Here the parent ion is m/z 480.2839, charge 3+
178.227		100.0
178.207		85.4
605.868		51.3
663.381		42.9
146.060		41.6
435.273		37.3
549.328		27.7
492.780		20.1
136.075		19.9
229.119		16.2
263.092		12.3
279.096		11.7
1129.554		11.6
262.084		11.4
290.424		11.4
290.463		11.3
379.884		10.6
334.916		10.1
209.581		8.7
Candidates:
- IDILDSALLRPGR	fairly confident, 90%
PTMs: none; Chemical formula: C63H111N19O19; Theoretical neutral mass: 1437.8304 Da; Mass error: -0.3 ppm; Bonds covered: 5 of 12; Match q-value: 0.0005; Taxon: Homo sapiens; Precursor neutral mass: 1437.830 Da; Order taken from the database: S6-R13
Assignments:
229.119	b2
435.273	y8 2+
492.780	y9 2+
549.328	y10 2+
605.868	y11 2+
663.381	y12 2+

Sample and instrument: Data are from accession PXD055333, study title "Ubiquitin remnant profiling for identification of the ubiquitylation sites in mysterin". The sample originates from Homo sapiens. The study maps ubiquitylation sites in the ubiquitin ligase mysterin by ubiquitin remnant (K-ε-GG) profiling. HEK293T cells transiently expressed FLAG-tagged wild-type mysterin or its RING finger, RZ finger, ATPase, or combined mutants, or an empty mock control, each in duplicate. Sample conditions: strain: HEK293T; material: cells; genotype: mysterin wild type overexpression; extract: K-ε-GG ubiquitin remnant peptide enrichment. Enzymatic digestion was performed using trypsin. The mass spectrometer used was Orbitrap Fusion Lumos, with HCD as the fragmentation method.